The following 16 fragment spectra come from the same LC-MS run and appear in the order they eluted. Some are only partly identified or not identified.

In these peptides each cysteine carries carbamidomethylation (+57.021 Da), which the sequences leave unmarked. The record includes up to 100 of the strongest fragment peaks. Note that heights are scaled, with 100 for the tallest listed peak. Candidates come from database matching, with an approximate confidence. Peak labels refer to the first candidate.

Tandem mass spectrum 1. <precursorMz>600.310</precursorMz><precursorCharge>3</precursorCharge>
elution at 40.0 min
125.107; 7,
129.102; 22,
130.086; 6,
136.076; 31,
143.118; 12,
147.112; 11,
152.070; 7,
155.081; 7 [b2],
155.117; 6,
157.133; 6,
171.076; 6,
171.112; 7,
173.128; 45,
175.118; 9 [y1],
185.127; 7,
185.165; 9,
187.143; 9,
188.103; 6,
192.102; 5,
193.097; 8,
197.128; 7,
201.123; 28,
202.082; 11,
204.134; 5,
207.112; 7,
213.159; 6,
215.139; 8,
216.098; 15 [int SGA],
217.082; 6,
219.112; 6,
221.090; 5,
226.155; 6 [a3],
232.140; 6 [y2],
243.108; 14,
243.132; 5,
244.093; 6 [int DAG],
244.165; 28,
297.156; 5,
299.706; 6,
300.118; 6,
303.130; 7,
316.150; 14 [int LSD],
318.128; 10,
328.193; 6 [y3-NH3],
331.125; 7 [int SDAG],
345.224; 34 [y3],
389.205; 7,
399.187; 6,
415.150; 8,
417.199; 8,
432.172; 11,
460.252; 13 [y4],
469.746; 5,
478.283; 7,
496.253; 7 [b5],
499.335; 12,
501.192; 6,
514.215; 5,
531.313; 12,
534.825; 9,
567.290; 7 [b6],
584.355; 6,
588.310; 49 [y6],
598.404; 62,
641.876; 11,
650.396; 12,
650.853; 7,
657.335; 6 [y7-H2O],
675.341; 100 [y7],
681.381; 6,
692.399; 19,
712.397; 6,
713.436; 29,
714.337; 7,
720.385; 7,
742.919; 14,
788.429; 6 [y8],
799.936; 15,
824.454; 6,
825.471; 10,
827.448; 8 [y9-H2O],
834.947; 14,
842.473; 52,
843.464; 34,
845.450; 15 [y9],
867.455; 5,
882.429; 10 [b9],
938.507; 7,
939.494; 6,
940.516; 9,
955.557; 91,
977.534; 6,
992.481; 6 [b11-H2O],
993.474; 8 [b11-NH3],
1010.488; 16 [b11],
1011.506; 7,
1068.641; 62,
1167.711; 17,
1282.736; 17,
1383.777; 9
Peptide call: GPVNQALSDAGISGADLGR via the M+1 peak (very high, 99%)

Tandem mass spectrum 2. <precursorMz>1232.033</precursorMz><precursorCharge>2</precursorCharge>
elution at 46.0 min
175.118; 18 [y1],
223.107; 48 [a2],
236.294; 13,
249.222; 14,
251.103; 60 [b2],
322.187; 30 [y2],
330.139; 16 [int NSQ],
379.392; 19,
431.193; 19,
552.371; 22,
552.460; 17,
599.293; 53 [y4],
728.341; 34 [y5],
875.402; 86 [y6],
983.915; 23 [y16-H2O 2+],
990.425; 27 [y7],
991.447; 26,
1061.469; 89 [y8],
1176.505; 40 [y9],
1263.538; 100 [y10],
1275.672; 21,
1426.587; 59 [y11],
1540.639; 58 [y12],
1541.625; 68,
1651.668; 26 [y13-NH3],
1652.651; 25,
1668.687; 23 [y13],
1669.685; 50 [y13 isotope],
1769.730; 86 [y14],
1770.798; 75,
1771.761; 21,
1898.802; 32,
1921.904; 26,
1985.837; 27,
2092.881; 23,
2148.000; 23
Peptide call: SYINSQTQNYSDADFENYFR via the M+1 peak (high, 90%)

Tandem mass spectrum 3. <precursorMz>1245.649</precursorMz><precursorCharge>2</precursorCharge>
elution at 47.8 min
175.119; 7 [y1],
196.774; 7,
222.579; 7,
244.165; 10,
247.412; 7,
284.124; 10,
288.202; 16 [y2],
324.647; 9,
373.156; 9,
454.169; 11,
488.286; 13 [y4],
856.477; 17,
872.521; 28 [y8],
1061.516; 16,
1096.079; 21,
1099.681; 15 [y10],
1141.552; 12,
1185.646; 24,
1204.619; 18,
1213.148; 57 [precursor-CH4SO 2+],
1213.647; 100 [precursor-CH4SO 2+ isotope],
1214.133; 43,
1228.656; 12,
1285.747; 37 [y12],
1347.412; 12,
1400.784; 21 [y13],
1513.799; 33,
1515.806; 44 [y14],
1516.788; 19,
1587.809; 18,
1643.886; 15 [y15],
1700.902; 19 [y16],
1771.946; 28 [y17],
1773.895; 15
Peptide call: IADTM[Oxidation]GLAGKDDGEKVASLIAELR via the M+1 peak (high, 90%)

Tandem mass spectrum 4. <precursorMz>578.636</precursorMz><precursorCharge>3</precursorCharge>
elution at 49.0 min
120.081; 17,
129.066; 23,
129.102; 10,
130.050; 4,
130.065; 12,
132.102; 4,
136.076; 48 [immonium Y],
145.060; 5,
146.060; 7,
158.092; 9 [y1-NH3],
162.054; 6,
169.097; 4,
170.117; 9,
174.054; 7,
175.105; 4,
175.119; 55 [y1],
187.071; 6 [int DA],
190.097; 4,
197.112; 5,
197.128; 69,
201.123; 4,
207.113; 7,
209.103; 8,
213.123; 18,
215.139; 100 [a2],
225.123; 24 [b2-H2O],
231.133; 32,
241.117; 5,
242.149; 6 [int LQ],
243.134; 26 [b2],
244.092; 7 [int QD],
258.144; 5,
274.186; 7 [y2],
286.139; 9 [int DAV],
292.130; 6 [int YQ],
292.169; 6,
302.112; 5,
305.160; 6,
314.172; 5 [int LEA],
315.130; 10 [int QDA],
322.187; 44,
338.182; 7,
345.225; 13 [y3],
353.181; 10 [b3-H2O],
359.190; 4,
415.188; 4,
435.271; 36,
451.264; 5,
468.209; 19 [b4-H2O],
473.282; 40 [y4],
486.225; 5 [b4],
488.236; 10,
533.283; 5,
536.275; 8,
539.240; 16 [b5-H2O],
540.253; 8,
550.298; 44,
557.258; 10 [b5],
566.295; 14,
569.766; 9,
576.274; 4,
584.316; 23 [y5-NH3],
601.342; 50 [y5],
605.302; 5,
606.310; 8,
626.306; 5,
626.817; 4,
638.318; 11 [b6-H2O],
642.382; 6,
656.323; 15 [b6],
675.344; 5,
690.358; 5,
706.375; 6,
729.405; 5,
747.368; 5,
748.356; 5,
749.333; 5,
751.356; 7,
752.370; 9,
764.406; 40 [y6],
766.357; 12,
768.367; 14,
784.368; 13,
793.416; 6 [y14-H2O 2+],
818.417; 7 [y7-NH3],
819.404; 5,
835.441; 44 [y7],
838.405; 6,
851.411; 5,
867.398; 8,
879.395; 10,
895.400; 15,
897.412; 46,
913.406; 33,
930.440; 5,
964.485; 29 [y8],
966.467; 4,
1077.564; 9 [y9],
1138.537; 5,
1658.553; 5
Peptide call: ELQDAVLEAYQQAVR via the M+1 peak (very high, 99%)

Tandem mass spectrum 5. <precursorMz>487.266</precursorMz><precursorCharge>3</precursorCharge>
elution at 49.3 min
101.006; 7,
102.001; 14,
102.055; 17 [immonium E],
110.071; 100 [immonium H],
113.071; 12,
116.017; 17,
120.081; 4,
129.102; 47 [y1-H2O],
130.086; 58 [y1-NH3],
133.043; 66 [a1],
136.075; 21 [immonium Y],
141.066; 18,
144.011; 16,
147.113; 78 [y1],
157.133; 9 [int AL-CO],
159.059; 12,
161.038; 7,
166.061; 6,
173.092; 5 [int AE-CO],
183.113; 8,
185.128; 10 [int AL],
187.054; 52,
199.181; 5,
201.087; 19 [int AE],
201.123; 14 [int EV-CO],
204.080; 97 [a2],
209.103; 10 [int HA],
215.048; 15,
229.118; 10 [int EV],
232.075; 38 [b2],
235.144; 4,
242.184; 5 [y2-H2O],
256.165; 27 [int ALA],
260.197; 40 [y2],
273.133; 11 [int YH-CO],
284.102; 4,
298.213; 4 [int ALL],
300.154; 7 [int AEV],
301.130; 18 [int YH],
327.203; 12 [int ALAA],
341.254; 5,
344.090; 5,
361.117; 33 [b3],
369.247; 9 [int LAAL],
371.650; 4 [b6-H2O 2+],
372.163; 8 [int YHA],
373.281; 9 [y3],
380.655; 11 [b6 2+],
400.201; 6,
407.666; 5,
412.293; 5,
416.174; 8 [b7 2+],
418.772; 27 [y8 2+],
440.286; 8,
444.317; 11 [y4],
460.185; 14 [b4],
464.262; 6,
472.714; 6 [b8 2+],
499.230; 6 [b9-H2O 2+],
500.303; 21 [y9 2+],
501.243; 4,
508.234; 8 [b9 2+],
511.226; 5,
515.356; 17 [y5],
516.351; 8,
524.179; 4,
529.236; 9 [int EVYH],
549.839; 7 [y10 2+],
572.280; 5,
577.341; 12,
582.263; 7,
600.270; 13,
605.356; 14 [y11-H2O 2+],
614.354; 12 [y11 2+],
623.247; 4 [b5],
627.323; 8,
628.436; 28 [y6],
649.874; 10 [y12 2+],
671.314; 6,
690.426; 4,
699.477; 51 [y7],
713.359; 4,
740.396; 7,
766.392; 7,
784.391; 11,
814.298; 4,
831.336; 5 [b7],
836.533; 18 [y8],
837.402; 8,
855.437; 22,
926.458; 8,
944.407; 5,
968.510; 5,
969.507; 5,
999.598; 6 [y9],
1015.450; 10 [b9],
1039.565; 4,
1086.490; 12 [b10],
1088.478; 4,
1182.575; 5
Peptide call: CAEVYHALAALLK via the M+1 peak (very high, 99%)

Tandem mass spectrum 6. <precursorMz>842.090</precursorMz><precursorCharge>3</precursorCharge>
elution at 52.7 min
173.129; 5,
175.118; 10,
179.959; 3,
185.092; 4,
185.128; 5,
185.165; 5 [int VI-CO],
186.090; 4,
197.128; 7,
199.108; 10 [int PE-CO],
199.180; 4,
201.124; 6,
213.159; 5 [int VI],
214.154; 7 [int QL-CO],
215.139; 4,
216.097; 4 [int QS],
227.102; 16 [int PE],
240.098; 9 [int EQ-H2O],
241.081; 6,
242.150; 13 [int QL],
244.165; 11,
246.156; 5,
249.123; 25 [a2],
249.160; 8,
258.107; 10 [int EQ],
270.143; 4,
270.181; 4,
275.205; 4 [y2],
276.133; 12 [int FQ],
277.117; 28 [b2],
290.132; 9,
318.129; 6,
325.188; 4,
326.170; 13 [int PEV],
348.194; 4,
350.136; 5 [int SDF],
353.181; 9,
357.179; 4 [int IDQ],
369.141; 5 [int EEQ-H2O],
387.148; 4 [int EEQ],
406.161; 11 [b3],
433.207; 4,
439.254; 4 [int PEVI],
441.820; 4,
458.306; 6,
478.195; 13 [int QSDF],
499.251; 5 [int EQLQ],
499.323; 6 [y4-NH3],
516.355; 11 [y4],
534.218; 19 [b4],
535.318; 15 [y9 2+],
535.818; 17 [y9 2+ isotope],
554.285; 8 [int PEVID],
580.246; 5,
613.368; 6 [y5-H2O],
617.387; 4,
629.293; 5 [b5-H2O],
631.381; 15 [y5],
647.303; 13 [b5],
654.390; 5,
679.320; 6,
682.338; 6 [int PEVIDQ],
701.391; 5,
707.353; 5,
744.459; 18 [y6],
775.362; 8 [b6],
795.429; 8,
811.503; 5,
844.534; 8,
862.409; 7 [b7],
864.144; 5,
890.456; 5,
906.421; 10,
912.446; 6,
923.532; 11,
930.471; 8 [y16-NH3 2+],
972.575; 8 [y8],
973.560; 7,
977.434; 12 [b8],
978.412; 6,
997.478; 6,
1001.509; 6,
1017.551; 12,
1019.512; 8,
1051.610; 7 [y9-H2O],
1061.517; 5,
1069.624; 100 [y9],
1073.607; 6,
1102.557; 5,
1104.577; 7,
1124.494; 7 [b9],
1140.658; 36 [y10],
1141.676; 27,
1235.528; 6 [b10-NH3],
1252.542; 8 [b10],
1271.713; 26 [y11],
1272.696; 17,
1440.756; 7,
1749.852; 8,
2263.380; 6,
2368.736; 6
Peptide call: FEEQLQSDFQMAPEVIDQLKK via the M+1 peak (very high, 99%)

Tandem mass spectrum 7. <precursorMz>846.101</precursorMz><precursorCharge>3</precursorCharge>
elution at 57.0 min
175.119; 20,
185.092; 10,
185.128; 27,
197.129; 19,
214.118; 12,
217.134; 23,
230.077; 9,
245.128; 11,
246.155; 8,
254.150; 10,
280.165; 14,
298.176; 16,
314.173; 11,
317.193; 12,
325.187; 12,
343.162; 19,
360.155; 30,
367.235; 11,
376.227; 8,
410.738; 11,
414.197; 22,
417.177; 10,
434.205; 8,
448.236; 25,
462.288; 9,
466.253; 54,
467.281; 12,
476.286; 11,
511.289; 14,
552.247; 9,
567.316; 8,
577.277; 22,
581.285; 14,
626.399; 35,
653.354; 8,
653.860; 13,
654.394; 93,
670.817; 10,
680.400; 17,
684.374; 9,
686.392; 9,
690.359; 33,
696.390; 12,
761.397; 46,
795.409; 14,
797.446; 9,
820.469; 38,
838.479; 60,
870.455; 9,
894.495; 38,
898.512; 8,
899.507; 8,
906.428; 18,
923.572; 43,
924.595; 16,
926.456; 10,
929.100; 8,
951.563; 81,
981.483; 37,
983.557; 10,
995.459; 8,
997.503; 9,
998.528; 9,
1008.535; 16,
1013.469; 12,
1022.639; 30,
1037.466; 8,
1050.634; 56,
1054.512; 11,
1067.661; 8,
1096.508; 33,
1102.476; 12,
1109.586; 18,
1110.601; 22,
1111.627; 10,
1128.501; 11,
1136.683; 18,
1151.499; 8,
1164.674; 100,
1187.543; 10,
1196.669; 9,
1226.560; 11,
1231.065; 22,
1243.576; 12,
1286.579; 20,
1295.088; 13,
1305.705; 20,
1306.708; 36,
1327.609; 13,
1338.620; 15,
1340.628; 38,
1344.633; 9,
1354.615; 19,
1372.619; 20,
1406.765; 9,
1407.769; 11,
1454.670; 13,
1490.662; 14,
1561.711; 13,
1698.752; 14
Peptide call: unidentified

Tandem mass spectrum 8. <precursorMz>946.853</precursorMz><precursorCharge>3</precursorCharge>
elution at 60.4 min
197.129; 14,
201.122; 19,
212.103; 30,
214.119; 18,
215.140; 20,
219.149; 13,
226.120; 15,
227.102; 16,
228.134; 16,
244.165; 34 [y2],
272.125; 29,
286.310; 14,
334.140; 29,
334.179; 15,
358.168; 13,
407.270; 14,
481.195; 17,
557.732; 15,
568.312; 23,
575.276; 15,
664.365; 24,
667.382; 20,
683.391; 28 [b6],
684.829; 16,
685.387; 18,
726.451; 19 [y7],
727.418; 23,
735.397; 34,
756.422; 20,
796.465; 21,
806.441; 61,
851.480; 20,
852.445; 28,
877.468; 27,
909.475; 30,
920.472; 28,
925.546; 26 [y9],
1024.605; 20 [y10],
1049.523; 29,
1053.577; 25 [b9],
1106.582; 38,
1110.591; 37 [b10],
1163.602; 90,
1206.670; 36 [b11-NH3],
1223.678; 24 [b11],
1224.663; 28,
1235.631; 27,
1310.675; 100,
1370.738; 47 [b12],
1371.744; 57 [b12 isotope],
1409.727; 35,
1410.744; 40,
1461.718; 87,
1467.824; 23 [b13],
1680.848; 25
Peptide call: HIGYVIQEIGLFPNMTVAQNVAVVPK via the M+1 peak (moderate, 65%) or HIGYVIQEIGLFPN[Deamidated]MTVAQNVAVVPK (very low, 25%)

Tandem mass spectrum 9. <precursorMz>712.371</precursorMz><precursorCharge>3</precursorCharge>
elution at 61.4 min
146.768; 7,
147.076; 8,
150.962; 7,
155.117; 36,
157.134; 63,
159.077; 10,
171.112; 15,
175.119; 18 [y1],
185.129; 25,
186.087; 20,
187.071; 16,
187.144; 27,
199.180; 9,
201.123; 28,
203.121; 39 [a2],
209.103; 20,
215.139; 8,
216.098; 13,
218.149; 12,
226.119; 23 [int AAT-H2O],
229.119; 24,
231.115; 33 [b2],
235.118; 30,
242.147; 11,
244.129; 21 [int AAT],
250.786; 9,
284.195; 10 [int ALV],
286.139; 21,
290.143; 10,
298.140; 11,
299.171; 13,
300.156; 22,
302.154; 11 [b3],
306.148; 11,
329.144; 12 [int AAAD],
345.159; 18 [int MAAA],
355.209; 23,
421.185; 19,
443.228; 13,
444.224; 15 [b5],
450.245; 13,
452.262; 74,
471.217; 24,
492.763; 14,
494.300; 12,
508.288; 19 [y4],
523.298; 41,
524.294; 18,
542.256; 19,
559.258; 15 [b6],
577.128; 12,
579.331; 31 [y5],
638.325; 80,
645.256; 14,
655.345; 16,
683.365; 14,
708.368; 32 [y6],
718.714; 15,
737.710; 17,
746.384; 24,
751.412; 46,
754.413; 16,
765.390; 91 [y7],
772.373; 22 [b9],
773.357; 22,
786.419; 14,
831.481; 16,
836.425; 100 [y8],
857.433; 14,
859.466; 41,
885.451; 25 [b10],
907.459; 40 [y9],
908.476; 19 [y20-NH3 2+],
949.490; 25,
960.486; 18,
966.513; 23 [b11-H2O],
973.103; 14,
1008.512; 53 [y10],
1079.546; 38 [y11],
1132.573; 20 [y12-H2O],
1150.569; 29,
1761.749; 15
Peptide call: VMAAADAAALVAATAAGEAYAVR via the M+1 peak (very high, 99%)

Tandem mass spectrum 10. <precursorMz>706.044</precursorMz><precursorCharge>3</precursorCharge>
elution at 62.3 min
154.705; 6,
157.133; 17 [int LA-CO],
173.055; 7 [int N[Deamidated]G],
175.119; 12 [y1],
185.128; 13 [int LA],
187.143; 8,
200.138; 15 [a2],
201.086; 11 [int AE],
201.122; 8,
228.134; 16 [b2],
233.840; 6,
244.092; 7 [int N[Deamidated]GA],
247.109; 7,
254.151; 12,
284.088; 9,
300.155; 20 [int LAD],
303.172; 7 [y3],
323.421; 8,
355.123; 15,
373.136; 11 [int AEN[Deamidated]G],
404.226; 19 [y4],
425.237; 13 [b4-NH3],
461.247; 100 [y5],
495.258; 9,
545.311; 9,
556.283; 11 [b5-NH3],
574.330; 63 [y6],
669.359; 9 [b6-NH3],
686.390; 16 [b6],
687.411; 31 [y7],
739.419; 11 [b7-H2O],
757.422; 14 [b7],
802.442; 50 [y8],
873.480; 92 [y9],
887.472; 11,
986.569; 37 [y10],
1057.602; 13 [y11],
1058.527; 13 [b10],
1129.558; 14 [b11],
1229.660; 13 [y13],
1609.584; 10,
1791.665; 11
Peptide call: QVLTMLAEN[Deamidated]GALADILGTGAR via the M+1 peak (high, 90%)

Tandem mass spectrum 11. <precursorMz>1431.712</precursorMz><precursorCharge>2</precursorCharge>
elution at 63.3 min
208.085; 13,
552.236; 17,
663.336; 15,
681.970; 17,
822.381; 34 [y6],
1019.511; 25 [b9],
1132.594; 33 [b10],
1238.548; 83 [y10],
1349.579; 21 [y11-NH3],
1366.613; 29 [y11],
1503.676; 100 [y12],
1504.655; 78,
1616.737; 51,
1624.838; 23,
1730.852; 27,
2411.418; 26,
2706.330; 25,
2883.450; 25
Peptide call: ALQTDYVDLLLIHQPFGDYYGTYR via the M+1 peak (high, 90%)

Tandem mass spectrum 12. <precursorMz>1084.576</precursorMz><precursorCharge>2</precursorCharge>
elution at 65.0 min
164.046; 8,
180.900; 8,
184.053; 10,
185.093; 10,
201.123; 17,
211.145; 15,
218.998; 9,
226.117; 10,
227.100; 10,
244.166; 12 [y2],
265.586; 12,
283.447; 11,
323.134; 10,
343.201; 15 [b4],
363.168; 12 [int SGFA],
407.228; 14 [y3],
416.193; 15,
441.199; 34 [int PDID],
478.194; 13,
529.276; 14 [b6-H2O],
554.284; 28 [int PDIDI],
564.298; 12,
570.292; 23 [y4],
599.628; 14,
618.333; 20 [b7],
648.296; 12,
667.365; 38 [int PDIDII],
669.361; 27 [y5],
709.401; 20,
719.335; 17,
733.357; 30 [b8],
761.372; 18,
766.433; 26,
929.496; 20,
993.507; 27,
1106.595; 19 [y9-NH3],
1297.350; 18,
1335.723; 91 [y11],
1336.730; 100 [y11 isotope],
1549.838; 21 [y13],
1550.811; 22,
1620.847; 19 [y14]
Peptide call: AALSGFADVPDIDIIVYYPK via the M+1 peak (high, 90%)

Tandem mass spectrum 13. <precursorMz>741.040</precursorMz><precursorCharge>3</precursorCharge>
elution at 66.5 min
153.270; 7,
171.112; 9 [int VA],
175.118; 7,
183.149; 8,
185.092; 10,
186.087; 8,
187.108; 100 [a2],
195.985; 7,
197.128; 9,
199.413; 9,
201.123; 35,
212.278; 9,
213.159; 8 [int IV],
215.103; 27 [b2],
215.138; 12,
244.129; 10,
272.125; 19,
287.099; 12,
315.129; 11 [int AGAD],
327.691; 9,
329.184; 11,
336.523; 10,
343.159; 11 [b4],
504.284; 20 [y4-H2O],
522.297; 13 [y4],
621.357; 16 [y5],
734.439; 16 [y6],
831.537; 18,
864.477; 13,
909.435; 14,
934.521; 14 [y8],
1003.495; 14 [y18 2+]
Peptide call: DVAGADEEKEELAEIVDFLK via the M+1 peak (high, 90%)

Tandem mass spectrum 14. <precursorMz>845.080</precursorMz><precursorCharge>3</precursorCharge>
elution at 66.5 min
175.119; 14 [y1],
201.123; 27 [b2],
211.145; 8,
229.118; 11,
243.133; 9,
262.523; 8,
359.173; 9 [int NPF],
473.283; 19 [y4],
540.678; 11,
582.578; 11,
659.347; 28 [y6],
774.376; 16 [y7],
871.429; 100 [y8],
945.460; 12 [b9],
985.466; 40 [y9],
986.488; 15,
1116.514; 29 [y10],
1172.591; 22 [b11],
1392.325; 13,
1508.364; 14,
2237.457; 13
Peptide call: SLTDNPFGLNLMLMNPDADNIAR via the M+1 peak (high, 90%)

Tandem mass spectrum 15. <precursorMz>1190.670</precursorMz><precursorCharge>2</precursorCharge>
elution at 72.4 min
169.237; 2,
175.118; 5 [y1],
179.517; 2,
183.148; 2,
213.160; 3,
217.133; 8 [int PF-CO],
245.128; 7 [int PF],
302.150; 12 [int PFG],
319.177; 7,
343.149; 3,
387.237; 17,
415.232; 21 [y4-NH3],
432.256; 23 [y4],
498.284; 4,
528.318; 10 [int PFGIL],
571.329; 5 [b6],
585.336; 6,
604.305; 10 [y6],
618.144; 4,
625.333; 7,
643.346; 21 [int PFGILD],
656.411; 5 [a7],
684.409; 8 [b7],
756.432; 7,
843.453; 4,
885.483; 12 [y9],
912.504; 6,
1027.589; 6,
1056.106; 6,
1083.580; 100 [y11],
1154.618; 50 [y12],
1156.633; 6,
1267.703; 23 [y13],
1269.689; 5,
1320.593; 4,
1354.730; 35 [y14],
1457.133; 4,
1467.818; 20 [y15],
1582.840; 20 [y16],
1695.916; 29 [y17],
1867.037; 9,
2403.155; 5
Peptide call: LGVPFGILDLSLAPTPAIGDSVAR via the M+1 peak (very high, 99%)

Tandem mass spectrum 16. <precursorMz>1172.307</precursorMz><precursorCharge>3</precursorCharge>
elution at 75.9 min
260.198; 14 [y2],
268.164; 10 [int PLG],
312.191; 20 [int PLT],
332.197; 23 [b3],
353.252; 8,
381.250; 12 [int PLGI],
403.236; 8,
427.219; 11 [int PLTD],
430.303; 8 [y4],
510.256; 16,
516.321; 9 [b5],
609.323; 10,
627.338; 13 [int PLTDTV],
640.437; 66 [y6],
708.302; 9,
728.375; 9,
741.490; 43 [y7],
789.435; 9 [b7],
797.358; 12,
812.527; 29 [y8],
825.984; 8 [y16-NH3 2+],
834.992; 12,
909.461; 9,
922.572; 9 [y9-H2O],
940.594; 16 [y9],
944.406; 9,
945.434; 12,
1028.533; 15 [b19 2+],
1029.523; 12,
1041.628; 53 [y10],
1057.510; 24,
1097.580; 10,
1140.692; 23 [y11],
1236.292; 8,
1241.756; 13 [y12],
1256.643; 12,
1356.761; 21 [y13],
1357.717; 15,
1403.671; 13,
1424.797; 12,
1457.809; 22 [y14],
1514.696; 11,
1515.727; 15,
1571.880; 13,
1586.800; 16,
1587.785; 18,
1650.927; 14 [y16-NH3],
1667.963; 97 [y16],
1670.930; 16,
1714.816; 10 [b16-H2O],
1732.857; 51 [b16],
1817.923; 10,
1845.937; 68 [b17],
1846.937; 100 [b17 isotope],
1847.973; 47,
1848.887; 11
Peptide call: AFLLASWPTHMTGTAFIPLTDTVTQATPLGILK via the M+2 peak (very high, 98%)

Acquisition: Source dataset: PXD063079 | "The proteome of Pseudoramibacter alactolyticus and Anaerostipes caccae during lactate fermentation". Species in the dataset: Anaerostipes caccae and Pseudoramibacter alactolyticus. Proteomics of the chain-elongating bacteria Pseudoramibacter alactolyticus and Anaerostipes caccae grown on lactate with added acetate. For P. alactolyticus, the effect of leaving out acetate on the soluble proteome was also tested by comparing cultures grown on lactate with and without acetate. Mid-exponential cell pellets lysed by bead beating in deoxycholate/B-PER, TCA precipitation, reduction/alkylation, trypsin digestion, C18 tip cleanup; label-free nanoLC-MS/MS on Q Exactive, C18, positive mode, Top10 DDA. Sample conditions: material: cells; time: mid-exponential phase. The proteins underwent trypsin digestion. Peptides were fragmented with HCD and the spectra were recorded on Q Exactive.